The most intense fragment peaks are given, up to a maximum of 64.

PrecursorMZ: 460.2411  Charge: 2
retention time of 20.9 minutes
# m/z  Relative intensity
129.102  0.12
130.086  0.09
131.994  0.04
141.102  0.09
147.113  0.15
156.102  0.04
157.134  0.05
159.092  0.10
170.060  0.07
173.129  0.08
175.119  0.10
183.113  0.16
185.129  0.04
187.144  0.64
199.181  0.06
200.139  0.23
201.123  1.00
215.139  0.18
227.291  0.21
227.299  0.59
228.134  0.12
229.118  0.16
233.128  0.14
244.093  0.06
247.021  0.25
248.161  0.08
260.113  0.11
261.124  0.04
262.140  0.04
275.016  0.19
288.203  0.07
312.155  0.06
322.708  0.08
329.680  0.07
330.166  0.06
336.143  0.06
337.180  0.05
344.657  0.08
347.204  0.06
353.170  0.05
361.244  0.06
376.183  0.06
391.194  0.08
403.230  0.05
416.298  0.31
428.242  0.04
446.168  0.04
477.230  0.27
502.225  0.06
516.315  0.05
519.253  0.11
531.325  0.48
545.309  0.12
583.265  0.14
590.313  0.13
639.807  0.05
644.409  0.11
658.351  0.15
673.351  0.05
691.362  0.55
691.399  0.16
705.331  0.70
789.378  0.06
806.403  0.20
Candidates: {"DITLTNDK": "confident, 99%"}
Mods: none
Calculated monoisotopic mass: 918.4658 Da
Precursor mass error: +2.0 ppm
Observed mass: 918.468 Da
Stretches of unproven order: D1-I2
Matched peaks: 147.113 y1 +K, 262.140 y2 +D, 376.183 y3 +N, 477.230 y4 +T, 590.313 y5 +L, 691.362 y6 +T, 229.118 b2 +DI, 330.166 b3 +T, 129.102 y1-H2O, 130.086 y1-NH3, 673.351 y6-H2O, 337.180 y6-H2O^2, 312.155 b3-H2O, 201.123 a2

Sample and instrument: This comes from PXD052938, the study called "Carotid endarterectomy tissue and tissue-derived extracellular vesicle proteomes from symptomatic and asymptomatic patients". The sample derives from Homo sapiens. Carotid endarterectomy specimens from symptomatic and asymptomatic patients were dissected into the maximally diseased plaque zone and adjacent marginal zones. Extracellular vesicles were isolated from each region and profiled by label-free proteomics alongside a subset of intact tissues. The aim is to see how the plaque vesicle proteome differs by symptom status and tissue region. Proteolysis: trypsin. The spectra come from Orbitrap Exploris 480, and fragmentation was by HCD.